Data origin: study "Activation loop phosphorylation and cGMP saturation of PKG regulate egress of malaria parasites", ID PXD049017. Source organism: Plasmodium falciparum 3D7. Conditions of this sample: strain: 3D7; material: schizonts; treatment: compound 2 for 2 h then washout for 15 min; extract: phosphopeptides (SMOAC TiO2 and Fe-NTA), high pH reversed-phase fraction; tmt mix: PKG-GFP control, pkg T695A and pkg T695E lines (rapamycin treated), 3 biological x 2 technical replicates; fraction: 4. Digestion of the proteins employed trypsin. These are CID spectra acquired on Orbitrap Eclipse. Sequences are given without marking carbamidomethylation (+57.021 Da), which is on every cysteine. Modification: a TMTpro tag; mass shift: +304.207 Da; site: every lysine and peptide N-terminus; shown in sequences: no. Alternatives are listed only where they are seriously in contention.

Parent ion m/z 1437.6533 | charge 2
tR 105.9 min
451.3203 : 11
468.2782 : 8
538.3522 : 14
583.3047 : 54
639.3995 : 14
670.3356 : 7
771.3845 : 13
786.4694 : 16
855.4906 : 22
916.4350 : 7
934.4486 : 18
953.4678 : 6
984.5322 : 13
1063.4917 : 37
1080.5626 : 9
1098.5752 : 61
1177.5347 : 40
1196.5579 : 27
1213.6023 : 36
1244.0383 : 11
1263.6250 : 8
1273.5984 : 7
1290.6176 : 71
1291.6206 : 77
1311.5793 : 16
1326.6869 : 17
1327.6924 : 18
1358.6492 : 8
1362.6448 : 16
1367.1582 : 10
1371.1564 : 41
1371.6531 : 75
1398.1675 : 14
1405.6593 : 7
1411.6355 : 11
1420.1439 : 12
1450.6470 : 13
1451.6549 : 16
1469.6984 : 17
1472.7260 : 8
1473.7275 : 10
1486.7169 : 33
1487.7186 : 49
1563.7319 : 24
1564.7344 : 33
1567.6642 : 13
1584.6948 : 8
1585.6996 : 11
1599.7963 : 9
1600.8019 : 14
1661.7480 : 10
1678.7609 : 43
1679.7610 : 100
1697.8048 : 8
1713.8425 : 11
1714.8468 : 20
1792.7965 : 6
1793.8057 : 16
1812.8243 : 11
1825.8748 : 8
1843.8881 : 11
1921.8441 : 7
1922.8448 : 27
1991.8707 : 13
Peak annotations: 451.3203 -> y1 | 538.3522 -> y2 | 639.3995 -> y3 | 786.4694 -> y4 | 953.4678 -> y5 | 1196.5579 -> y7 | 1311.5793 -> y8 | 1584.6948 -> y10 | 468.2782 -> b1 | 583.3047 -> b2 | 670.3356 -> b3 | 771.3845 -> b4 | 934.4486 -> b5 | 1063.4917 -> b6 | 1177.5347 -> b7 | 1290.6176 -> b8 | 1450.6470 -> b9 | 1563.7319 -> b10 | 1678.7609 -> b11 | 1792.7965 -> b12 | 1921.8441 -> b13 | 855.4906 -> y5-H3PO4 | 984.5322 -> y6-H3PO4 | 1098.5752 -> y7-H3PO4 | 1213.6023 -> y8-H3PO4 | 1326.6869 -> y9-H3PO4 | 1486.7169 -> y10-H3PO4 | 1567.6642 -> y10-NH3 | 1599.7963 -> y11-H3PO4 | 1679.7610 -> y11-H2O | 1713.8425 -> y12-H3PO4 | 1793.8057 -> y12-H2O | 1922.8448 -> y13-H2O | 916.4350 -> b5-H2O | 1273.5984 -> b8-NH3 | 1661.7480 -> b11-NH3 | 1291.6206 -> b8 13C | 1327.6924 -> y9-H3PO4 13C | 1451.6549 -> b9 13C | 1487.7186 -> y10-H3PO4 13C | 1564.7344 -> b10 13C | 1585.6996 -> y10 13C | 1600.8019 -> y11-H3PO4 13C | 1714.8468 -> y12-H3PO4 13C
Interpretation: YDSTYENICIDNES(+79.97)FTSK (confident, 99%)
PTMs: phosphorylation on S14
Formula: C109[13C]14H187N24[15N]4O46PS
Theoretical neutral mass: 2873.2964 Da
Explained intensity: 78%